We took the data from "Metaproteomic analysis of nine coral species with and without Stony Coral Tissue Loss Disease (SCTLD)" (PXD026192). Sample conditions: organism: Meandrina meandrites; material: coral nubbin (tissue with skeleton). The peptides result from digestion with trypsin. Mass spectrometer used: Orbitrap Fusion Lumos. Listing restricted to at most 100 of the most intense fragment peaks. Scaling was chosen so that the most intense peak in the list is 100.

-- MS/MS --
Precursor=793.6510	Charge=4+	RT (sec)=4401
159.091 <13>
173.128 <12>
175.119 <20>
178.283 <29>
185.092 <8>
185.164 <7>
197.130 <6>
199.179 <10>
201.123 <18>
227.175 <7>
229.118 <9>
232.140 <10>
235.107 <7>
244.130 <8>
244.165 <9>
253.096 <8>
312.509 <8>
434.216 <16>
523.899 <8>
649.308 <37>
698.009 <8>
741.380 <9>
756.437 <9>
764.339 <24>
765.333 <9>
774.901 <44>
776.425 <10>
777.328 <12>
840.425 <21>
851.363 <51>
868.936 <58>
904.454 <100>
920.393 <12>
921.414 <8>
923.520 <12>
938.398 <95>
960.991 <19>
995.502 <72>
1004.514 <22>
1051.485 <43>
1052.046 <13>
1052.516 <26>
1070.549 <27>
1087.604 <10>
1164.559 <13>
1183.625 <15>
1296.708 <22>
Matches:
1. IRAETIAAEDILHDMGAISIISSDSQAMGR: 0.99
Modified residues: none
Monoisotopic mass: 3170.5700 Da
Bond coverage: 17 of 29
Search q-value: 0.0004
Peak labels: 173.128 (IS-CO internal) | 175.119 (y_1) | 199.179 (IL-CO internal) | 201.123 (IS internal) | 227.175 (IL internal) | 229.118 (DI internal) | 232.140 (y_2) | 434.216 (y_4) | 649.308 (y_6) | 764.339 (y_7) | 774.901 (b_14++) | 840.425 (b_15++) | 851.363 (y_8) | 868.936 (b_16++) | 904.454 (b_17++) | 920.393 (y_9-H2O) | 938.398 (y_9) | 960.991 (b_18++) | 995.502 (b_19-H2O++) | 1004.514 (b_19++) | 1051.485 (y_10) | 1052.046 (b_20-H2O++) | 1052.516 (b_10-H2O) | 1070.549 (b_10) | 1164.559 (y_11) | 1183.625 (b_11) | 1296.708 (b_12)